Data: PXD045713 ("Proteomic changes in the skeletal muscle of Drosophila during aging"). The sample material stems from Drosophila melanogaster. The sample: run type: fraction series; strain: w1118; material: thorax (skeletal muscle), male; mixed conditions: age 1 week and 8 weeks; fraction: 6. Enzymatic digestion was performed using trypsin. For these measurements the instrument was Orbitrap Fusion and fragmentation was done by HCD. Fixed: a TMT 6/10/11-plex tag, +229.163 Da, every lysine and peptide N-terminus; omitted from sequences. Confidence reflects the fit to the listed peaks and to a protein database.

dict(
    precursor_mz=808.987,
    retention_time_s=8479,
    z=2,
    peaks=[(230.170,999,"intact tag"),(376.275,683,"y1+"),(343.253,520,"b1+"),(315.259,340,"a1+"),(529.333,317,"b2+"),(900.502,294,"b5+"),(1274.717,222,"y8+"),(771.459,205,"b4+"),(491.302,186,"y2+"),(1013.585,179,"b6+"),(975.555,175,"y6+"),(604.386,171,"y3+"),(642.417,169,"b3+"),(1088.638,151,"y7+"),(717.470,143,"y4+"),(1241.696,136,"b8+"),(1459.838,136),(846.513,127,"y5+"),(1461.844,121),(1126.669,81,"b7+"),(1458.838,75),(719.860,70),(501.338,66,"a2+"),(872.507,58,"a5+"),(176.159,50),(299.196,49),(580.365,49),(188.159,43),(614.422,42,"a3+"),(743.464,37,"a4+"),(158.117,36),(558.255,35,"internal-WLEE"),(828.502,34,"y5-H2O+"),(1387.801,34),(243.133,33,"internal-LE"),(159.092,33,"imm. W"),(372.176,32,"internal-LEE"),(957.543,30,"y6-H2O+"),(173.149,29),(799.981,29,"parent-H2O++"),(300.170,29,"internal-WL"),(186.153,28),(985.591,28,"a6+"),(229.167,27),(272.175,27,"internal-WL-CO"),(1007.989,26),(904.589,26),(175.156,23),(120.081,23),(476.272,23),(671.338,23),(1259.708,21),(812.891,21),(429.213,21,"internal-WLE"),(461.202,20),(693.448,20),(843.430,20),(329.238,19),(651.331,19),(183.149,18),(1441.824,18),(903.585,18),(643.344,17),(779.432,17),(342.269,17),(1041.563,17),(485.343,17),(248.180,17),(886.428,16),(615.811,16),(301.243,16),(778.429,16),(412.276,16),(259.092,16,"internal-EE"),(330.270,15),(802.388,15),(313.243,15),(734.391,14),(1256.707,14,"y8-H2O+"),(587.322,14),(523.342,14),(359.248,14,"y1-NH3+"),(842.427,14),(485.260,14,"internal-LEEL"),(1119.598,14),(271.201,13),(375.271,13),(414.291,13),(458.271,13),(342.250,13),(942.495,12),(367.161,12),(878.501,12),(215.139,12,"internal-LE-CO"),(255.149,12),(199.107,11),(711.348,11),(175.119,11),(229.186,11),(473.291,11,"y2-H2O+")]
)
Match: IWLEELLDK
Match confidence: 0.99
Next best: none
Chemical formula: C71[13C]8H127N13[15N]2O20
Calculated mass: 1615.9591 Da
Order not fixed by the main ion series: none